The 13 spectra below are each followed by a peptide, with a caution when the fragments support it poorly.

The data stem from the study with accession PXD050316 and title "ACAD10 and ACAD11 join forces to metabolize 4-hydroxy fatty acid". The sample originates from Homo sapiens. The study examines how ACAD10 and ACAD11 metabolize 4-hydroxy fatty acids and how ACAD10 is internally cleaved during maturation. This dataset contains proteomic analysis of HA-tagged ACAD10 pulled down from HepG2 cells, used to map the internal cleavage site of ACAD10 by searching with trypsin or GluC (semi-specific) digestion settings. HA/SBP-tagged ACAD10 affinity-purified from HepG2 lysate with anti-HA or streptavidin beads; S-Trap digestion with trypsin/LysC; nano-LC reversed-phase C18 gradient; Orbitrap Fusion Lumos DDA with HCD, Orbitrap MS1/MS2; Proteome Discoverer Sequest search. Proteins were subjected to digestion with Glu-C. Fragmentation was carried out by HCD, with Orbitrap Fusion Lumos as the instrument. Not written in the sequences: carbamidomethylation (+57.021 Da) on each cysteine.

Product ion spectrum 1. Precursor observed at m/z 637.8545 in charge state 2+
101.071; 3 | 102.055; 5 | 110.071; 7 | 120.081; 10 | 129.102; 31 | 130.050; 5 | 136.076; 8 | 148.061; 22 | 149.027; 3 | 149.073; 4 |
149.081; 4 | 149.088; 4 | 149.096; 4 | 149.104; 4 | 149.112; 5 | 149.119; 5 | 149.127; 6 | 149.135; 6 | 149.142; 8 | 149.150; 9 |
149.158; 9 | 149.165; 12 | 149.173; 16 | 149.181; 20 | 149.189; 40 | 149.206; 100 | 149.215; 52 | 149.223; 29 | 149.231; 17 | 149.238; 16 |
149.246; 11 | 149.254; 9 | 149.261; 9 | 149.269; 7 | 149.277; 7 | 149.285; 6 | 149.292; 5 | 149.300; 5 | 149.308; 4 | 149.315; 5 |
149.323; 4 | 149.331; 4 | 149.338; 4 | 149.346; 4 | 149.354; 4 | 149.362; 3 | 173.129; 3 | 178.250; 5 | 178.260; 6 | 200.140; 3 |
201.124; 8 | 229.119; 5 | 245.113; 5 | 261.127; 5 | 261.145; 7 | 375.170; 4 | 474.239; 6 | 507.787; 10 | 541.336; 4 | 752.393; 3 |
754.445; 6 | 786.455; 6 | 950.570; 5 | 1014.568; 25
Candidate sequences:
1. LM(ox)NVKLALDIE	probable, 90%
Monoisotopic mass: 1273.6952 Da
Order not fixed by the main ion series: L1-M2, K5-A7, L8-D9
Marked peaks: 102.055 (immonium E); 130.050 (y1-H2O+); 148.061 (y1+); 261.127 (b2+); 261.145 (y2+); 375.170 (b3+); 474.239 (b4+); 507.787 (b9++); 786.455 (b7+); 950.570 (b9-CH4SO+); 1014.568 (b9+)

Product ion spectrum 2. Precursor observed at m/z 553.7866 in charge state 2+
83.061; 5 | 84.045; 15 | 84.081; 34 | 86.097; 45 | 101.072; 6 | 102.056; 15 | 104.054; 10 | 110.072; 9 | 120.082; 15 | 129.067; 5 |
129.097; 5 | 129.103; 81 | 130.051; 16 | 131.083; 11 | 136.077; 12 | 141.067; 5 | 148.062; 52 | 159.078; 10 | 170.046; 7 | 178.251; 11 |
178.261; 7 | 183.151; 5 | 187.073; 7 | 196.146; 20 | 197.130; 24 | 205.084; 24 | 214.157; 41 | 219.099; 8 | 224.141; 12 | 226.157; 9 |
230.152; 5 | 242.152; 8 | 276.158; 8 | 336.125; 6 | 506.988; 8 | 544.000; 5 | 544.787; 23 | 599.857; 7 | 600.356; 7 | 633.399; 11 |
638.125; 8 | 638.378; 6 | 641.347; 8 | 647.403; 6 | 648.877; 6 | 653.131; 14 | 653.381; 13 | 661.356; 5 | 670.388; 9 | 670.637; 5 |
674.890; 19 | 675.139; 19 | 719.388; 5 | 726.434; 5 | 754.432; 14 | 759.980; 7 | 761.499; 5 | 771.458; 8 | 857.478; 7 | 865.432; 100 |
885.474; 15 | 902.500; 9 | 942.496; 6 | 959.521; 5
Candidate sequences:
1. QLPRYLMGE	probable, 95%
Monoisotopic mass: 1105.5590 Da
Protein match: rRNA-processing protein UTP23 homolog (UTP23, Q9BRU9)
Residues: 48-56
Order not fixed by the main ion series: Q1-L2, P3-L6
Marked peaks: 84.045 (immonium E-H2O); 86.097 (immonium L/I); 101.072 (a1+); 102.056 (immonium E); 104.054 (immonium M); 130.051 (y1-H2O+); 136.077 (immonium Y); 148.062 (y1+); 187.073 (y2-H2O+); 205.084 (y2+); 214.157 (a2+); 224.141 (b2-H2O+); 242.152 (b2+); 336.125 (y3+); 544.787 (precursor-H2O++); 641.347 (b5-NH3+); 661.356 (internal-PRYLM); 754.432 (b6-NH3+); 771.458 (b6+); 865.432 (y7+); 885.474 (b7-NH3+); 902.500 (b7+); 942.496 (b8-NH3+); 959.521 (b8+)

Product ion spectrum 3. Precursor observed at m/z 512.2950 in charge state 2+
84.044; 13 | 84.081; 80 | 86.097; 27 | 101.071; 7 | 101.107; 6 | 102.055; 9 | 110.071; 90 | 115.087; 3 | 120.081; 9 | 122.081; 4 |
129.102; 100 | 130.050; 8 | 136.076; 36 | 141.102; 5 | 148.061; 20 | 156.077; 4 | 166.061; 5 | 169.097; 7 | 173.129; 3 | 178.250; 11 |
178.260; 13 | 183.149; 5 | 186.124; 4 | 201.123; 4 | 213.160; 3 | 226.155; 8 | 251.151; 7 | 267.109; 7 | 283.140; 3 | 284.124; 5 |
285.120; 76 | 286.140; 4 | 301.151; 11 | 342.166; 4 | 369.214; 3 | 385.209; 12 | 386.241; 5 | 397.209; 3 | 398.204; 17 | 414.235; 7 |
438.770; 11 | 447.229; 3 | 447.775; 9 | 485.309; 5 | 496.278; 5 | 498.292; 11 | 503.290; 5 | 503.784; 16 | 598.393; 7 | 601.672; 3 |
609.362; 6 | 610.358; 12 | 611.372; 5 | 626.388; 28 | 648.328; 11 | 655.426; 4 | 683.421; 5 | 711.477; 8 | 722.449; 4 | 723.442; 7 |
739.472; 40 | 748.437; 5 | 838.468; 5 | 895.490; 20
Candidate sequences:
1. KGDIVIIHE	secure, 99%
Monoisotopic mass: 1022.5760 Da
Protein match: Nostrin (NOSTRIN, Q8IVI9)
Residues: 461-469
Order not fixed by the main ion series: V5-I6
Marked peaks: 84.044 (immonium E-H2O); 84.081 (immonium K-NH3); 86.097 (immonium L/I); 101.107 (a1+); 102.055 (immonium E); 110.071 (immonium H); 130.050 (y1-H2O+); 148.061 (y1+); 169.097 (b2-NH3+); 186.124 (b2+); 213.160 (internal-IV); 251.151 (internal-IH); 267.109 (y2-H2O+); 283.140 (b3-H2O+); 284.124 (b3-NH3+); 285.120 (y2+); 286.140 (internal-GDI); 301.151 (b3+); 385.209 (internal-GDIV); 386.241 (a4+); 397.209 (b4-NH3+); 398.204 (y3+); 414.235 (b4+); 438.770 (b8++); 496.278 (b5-NH3+); 503.290 (precursor-H2O++); 503.784 (precursor-NH3++); 598.393 (a6+); 609.362 (b6-NH3+); 610.358 (y5+); 626.388 (b6+); 711.477 (a7+); 722.449 (b7-NH3+); 723.442 (y6+); 739.472 (b7+); 838.468 (y7+); 895.490 (y8+)

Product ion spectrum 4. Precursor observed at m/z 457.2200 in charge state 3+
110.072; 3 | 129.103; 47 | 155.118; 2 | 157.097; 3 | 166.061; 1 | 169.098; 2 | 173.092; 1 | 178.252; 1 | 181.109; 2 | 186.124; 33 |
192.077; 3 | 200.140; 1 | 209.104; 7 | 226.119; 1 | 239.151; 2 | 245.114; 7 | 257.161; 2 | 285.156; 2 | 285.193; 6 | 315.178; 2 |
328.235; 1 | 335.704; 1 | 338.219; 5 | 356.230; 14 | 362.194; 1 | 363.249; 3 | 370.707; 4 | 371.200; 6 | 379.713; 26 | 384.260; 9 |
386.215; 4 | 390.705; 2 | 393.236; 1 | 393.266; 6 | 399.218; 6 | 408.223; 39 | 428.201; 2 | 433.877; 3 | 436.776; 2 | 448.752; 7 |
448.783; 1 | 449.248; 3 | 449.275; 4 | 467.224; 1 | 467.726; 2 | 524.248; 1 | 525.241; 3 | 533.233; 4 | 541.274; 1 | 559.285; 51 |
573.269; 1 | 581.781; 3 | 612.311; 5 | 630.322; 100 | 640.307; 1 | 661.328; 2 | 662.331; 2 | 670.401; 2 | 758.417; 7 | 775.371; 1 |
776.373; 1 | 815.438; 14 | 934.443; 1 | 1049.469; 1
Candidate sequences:
1. AHIDSANKNRDE	probable, 90%
Monoisotopic mass: 1368.6382 Da
Protein match: Myosin-9 (MYH9, P35579)
Residues: 1624-1635
Order not fixed by the main ion series: A1-H2, I3-D4, N9-E12
Marked peaks: 110.072 (immonium H); 181.109 (a2+); 209.104 (b2+); 467.224 (y8++); 467.726 (b9-NH3++); 524.248 (b5+); 533.233 (y4+); 661.328 (y5+); 775.371 (y6+); 934.443 (b9-NH3+)

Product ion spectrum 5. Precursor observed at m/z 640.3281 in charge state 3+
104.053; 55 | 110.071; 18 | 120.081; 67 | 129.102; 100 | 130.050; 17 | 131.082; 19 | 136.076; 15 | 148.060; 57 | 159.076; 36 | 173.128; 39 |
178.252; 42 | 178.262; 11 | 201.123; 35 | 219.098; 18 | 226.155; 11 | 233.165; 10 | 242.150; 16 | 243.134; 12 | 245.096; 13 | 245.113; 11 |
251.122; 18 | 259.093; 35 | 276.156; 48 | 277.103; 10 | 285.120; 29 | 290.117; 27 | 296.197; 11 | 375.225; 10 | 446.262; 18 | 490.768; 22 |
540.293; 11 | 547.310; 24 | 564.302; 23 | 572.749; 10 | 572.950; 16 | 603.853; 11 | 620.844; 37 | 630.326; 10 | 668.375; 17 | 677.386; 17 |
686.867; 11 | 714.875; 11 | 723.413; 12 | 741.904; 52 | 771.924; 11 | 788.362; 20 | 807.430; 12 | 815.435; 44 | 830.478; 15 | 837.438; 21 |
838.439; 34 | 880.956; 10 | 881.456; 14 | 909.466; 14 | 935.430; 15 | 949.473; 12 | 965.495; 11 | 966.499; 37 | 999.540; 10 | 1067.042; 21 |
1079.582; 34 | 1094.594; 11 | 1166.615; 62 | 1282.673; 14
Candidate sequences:
1. TGMFSLSTIRGHQLLEE	secure, 99%
Monoisotopic mass: 1917.9618 Da
Protein match: pre-rRNA 2'-O-ribose RNA methyltransferase FTSJ3 (FTSJ3, Q8IY81)
Residues: 418-434
Order not fixed by the main ion series: S5-L6, S7-T8, I9-L15
Marked peaks: 104.053 (immonium M); 110.071 (immonium H); 120.081 (immonium F); 130.050 (y1-H2O+); 131.082 (a2+); 148.060 (y1+); 159.076 (b2+); 259.093 (y2-H2O+); 277.103 (y2+); 290.117 (b3+); 741.904 (y13++); 815.435 (y14++); 880.956 (y15++); 881.456 (y15++ M+1); 909.466 (y16++); 1094.594 (y9+); 1282.673 (y11+)

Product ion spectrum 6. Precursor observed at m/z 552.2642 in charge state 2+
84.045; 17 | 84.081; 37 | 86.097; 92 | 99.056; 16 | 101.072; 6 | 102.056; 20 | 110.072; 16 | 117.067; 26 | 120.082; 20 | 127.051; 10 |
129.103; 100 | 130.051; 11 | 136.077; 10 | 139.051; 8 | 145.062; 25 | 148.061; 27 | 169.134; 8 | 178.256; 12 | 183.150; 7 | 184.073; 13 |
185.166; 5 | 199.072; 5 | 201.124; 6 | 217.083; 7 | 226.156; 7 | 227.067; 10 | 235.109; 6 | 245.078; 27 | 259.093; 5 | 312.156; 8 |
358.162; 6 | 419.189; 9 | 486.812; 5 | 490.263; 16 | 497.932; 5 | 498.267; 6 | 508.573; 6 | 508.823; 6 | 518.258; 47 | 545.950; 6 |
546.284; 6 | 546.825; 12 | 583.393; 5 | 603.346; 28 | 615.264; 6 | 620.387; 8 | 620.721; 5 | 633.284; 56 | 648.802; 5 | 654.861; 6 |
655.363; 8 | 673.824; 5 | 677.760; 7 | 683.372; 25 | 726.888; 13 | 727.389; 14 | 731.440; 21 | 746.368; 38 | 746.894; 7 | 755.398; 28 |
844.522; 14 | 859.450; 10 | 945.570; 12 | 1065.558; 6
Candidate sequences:
1. EDILDVRDE	secure, 99%
Monoisotopic mass: 1102.5142 Da
Protein match: G patch domain-containing protein 4 (GPATCH4, Q5T3I0)
Residues: 389-397
Order not fixed by the main ion series: E1-D2, R7-D8
Marked peaks: 84.045 (immonium E-H2O); 86.097 (immonium L/I); 102.056 (a1+); 130.051 (y1-H2O+); 148.061 (y1+); 217.083 (a2+); 227.067 (b2-H2O+); 245.078 (b2+); 358.162 (b3+); 419.189 (y3+); 518.258 (y4+); 633.284 (y5+); 746.368 (y6+); 859.450 (y7+)

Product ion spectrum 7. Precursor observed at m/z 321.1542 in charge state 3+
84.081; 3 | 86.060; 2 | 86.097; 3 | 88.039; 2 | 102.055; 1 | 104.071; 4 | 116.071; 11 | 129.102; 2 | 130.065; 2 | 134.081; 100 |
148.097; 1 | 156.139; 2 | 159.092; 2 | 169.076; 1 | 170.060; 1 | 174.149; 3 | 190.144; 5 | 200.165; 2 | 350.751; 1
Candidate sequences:
1. DWNNRKE	uncertain, 60%
Marked peaks: 84.081 (immonium K-NH3); 88.039 (a1+); 102.055 (immonium E); 159.092 (immonium W)

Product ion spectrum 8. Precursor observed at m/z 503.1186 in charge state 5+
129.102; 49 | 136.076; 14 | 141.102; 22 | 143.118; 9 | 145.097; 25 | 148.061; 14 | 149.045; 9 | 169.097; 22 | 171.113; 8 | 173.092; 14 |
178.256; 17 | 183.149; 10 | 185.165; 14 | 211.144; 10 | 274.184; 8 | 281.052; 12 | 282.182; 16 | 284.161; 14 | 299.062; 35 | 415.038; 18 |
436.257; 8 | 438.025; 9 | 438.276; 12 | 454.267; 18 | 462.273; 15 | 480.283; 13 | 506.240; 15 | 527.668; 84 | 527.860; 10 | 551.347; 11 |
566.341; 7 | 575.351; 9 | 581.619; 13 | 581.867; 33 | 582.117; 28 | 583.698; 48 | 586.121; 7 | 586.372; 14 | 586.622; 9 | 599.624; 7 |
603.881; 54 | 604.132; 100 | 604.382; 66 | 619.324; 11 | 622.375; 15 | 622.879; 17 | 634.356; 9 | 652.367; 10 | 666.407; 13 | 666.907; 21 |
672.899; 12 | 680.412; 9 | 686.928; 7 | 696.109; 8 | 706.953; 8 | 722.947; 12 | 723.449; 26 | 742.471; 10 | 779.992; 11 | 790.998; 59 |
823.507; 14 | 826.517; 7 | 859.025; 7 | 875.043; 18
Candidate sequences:
1. VAQKKKISQKKLKKQKLMARE	probable, 90%
Monoisotopic mass: 2510.5571 Da
Protein match: Large ribosomal subunit protein uL22 (RPL17, P18621)
Residues: 164-184
Order not fixed by the main ion series: V1-A2, Q3-K10, K13-K16, M18-R20
Marked peaks: 143.118 (a2+); 148.061 (y1+); 171.113 (b2+); 506.240 (y4+); 566.341 (y9++); 619.324 (y5+); 622.879 (y10++); 686.928 (y11++)

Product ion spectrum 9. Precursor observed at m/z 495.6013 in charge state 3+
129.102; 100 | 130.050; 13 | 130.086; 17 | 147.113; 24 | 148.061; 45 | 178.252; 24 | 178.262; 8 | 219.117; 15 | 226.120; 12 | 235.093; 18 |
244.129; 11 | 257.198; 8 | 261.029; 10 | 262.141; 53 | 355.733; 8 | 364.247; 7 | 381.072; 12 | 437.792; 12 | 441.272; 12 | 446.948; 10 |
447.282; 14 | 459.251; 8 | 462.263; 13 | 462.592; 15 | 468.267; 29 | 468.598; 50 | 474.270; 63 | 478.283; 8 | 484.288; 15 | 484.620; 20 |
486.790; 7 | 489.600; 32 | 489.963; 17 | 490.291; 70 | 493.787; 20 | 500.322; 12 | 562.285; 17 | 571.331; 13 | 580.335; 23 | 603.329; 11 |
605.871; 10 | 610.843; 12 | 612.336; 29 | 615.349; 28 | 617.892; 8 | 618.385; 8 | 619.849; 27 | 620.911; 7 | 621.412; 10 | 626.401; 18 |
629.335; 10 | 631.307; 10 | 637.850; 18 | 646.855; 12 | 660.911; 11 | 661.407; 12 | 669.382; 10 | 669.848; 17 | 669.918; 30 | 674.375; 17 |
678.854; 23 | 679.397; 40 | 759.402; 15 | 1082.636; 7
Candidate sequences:
1. M(ox)VYRKTKGKDDK	probable, 90%
Monoisotopic mass: 1483.7817 Da
Protein match: NF-kappa-B-activating protein (NKAP, Q8N5F7)
Residues: 404-415
Order not fixed by the main ion series: Y3-K7, G8-D10
Marked peaks: 129.102 (y1-H2O+); 130.086 (y1-NH3+); 147.113 (y1+); 219.117 (a2+); 244.129 (y2-H2O+); 262.141 (y2+); 462.263 (b7++); 474.270 (precursor-CH4SO+++); 489.600 (precursor-H2O+++); 562.285 (y5+); 603.329 (b10-H2O++); 610.843 (y10-H2O++); 612.336 (b10++); 619.849 (y10++); 669.382 (y11++); 669.848 (b11++)

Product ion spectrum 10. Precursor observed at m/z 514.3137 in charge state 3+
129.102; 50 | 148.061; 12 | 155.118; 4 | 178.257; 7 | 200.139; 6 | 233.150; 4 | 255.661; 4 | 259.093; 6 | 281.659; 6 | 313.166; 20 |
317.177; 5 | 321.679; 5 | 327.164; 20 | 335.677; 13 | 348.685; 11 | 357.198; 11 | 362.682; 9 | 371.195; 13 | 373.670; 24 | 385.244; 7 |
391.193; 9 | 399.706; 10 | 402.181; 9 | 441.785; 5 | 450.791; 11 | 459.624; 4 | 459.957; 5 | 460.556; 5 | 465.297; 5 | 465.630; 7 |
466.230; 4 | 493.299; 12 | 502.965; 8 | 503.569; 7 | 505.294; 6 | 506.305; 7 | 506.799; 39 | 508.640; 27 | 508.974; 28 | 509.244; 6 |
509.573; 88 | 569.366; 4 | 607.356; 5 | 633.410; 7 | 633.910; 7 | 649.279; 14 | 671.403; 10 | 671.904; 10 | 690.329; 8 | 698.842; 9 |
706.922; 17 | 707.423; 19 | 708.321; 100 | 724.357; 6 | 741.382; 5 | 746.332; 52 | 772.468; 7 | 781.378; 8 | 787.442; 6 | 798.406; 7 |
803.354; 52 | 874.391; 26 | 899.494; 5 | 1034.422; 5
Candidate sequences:
1. KAKNLAKIRNKQE	probable, 90%
Monoisotopic mass: 1539.9209 Da
Protein match: Myosin-10 (MYH10, P35580)
Residues: 1021-1033
Order not fixed by the main ion series: N4-K7, I8-N10
Marked peaks: 148.061 (y1+); 200.139 (b2+); 259.093 (y2-NH3+); 508.640 (precursor-NH3+++); 508.974 (precursor-NH3+++ M+1); 569.366 (b10++); 607.356 (y10++); 633.410 (b11++); 633.910 (b11++ M+1); 671.403 (y11++); 671.904 (y11++ M+1); 706.922 (y12++); 707.423 (y12++ M+1); 787.442 (y6+)

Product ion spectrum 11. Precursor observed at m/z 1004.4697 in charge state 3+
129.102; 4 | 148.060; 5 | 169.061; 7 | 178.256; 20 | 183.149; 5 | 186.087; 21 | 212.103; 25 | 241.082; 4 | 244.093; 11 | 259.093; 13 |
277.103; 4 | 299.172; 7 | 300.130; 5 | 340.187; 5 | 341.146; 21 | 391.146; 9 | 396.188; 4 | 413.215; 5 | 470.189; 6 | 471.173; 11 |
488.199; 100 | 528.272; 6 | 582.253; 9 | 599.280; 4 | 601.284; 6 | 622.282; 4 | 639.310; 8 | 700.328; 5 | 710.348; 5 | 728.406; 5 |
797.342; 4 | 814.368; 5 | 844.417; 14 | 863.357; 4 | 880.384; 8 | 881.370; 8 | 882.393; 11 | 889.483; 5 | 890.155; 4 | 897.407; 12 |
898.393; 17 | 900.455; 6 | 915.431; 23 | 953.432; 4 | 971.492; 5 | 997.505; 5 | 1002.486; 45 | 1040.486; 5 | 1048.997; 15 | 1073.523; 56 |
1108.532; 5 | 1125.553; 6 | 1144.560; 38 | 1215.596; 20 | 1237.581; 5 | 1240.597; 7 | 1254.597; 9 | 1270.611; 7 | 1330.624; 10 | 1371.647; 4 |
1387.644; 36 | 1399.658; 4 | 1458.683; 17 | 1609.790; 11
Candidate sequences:
1. GQLNGETNTPIEGNQAGDAAASARSLPNEE	secure, 99%
Monoisotopic mass: 3010.3864 Da
Protein match: Protein SON (SON, P18583)
Residues: 31-60
Order not fixed by the main ion series: G1-Q2, G5-E6, P10-I11, G13-Q15, S22-A23, R24-S25
Marked peaks: 148.060 (y1+); 169.061 (b2-NH3+); 186.087 (b2+); 212.103 (internal-PN); 244.093 (internal-NE); 259.093 (y2-H2O+); 277.103 (y2+); 299.172 (b3+); 300.130 (internal-GNQ); 340.187 (internal-PIE); 341.146 (internal-PNE); 391.146 (y3+); 396.188 (b4-NH3+); 413.215 (b4+); 470.189 (y4-H2O+); 471.173 (y4-NH3+); 488.199 (y4+); 582.253 (b6-NH3+); 599.280 (b6+); 601.284 (y5+); 639.310 (internal-PIEGNQ); 700.328 (b7+); 797.342 (b8-NH3+); 814.368 (b8+); 844.417 (y7+); 897.407 (b9-H2O+); 898.393 (b9-NH3+); 1002.486 (y9+); 1040.486 (y21-NH3++); 1048.997 (y21++); 1073.523 (y10+); 1108.532 (b11-NH3+); 1125.553 (b11+); 1144.560 (y11+); 1215.596 (y12+); 1237.581 (b12-NH3+); 1254.597 (b12+); 1330.624 (y13+); 1387.644 (y14+); 1458.683 (y15+)

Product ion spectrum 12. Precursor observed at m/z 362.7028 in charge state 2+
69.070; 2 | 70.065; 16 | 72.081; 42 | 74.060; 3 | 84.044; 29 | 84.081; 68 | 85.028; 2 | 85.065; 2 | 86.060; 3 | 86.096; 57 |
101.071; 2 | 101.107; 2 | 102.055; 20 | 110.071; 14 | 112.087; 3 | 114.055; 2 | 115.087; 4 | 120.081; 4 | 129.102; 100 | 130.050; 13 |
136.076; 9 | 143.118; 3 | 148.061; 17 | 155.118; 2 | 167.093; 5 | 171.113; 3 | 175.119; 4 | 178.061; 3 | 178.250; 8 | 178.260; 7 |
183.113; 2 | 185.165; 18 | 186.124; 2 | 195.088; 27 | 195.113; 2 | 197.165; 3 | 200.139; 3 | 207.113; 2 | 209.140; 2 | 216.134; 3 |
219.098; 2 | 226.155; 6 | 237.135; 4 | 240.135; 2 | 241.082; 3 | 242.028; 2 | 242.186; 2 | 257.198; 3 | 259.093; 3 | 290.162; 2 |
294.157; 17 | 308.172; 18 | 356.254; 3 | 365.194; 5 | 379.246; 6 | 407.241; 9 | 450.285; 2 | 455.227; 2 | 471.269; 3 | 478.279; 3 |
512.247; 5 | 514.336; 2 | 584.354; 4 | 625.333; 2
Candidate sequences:
1. VIGHVAE	secure, 99%
Monoisotopic mass: 723.3915 Da
Protein match: Aldehyde dehydrogenase X, mitochondrial (ALDH1B1, P30837)
Residues: 64-70
Order not fixed by the main ion series: none
Marked peaks: 72.081 (immonium V); 84.044 (immonium E-H2O); 86.096 (immonium L/I); 102.055 (immonium E); 110.071 (immonium H); 130.050 (y1-H2O+); 148.061 (y1+); 185.165 (a2+); 219.098 (y2+); 242.186 (a3+); 294.157 (internal-GHV); 308.172 (internal-IGH); 365.194 (internal-GHVA); 379.246 (a4+); 407.241 (b4+); 455.227 (y4+); 512.247 (y5+); 625.333 (y6+)

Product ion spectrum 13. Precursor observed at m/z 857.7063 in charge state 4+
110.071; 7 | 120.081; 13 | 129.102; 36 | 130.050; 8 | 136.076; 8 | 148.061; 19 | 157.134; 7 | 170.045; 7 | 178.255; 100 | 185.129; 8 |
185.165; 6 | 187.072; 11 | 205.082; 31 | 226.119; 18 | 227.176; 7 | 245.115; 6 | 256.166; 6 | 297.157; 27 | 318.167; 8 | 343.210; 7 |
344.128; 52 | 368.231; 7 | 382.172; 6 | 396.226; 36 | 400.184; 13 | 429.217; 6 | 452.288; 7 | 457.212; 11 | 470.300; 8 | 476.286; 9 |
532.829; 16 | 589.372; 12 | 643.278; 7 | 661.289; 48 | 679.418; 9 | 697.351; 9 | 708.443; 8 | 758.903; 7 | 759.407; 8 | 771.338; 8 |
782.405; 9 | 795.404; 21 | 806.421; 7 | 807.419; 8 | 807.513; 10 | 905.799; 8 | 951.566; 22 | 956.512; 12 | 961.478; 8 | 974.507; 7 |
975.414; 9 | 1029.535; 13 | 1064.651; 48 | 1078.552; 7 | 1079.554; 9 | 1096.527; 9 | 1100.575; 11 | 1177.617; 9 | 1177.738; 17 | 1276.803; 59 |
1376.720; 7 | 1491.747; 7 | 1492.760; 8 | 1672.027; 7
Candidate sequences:
1. ALATLKPQAGLIVPQAVPSSQPSVVGAGEPMDLGE	probable, 90%
Monoisotopic mass: 3426.8069 Da
Protein match: Pre-mRNA-processing factor 19 (PRPF19, Q9UMS4)
Residues: 130-164
Order not fixed by the main ion series: A1-L2, T4-L5, K6-G10, P14-V17, P18-V25, G26-E29, P30-D32
Marked peaks: 130.050 (y1-H2O+); 148.061 (y1+); 157.134 (a2+); 185.129 (b2+); 187.072 (y2-H2O+); 205.082 (y2+); 256.166 (b3+); 297.157 (internal-PQA); 318.167 (y3+); 344.128 (internal-PMD); 396.226 (internal-VPQA); 400.184 (internal-PSSQ); 452.288 (b5-H2O+); 457.212 (internal-PMDL); 470.300 (b5+); 476.286 (b10++); 532.829 (b11++); 589.372 (b12++); 643.278 (y6-H2O+); 661.289 (y6+); 951.566 (b10+); 975.414 (y10+); 1064.651 (b11+); 1177.738 (b12+); 1276.803 (b13+); 1672.027 (b17+)